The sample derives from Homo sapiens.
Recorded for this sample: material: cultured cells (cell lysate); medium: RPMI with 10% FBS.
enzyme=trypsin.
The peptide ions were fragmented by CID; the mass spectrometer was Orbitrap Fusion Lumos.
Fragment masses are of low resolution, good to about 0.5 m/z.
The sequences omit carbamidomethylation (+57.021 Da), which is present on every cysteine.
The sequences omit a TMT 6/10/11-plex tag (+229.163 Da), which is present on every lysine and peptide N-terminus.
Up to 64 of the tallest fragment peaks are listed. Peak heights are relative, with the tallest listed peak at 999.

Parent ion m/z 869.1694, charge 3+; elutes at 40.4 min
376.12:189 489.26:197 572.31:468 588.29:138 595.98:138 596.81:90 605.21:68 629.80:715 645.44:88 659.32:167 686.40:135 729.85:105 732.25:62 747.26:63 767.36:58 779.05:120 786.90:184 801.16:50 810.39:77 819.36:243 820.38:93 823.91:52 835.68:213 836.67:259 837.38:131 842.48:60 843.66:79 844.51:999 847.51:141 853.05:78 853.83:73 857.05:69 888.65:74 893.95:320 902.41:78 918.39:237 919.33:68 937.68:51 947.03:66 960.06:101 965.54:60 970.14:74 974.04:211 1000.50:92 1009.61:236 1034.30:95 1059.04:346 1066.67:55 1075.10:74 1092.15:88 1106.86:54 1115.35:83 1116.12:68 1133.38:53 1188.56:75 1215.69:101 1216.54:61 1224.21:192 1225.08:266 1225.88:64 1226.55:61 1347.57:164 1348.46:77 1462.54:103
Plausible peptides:
1. NLLKTDDLSNDVCAVLK, 99%
Modifications: only the fixed ones; Calculated mass: 2604.4765 Da; Explained intensity: 61%; Bonds covered: 12 of 16; Protein's organism: Homo sapiens; Measured neutral mass: 2604.486 Da; Residues whose order the peaks leave open: N1-L2, L3-D6
Peak labels:
376.12 189 y(1)
489.26 197 y(2)
572.31 468 b(6)++
588.29 138 y(3)
595.98 138 ?
596.81 90 ?
605.21 68 ?
629.80 715 b(7)++
645.44 88 ?
659.32 167 y(4)
686.40 135 b(8)++
729.85 105 b(9)++
732.25 62 y(11)++
747.26 63 ?
767.36 58 ?
779.05 120 ?
786.90 184 b(10)++
801.16 50 ?
810.39 77 ?
819.36 243 y(5)
820.38 93 y(5) iso1
823.91 52 ?
835.68 213 ?
836.67 259 ?
837.38 131 ?
842.48 60 ?
843.66 79 ?
844.51 999 b(11)++
847.51 141 ?
853.05 78 ?
853.83 73 ?
857.05 69 ?
888.65 74 ?
893.95 320 b(12)++
902.41 78 ?
918.39 237 y(6)
919.33 68 y(6) iso1
937.68 51 ?
947.03 66 ?
960.06 101 ?
965.54 60 ?
970.14 74 ?
974.04 211 b(13)++
1000.50 92 b(14)-H2O++ or a(5)
1009.61 236 b(14)++ or y(14)-H2O++
1034.30 95 ?
1059.04 346 b(15)++
1066.67 55 ?
1075.10 74 y(15)++
1092.15 88 ?
1106.86 54 ?
1115.35 83 b(16)++
1116.12 68 ?
1133.38 53 ?
1188.56 75 ?
1215.69 101 ?
1216.54 61 ?
1224.21 192 ?
1225.08 266 ?
1225.88 64 ?
1226.55 61 ?
1347.57 164 y(10)
1348.46 77 y(10) iso1
1462.54 103 y(11)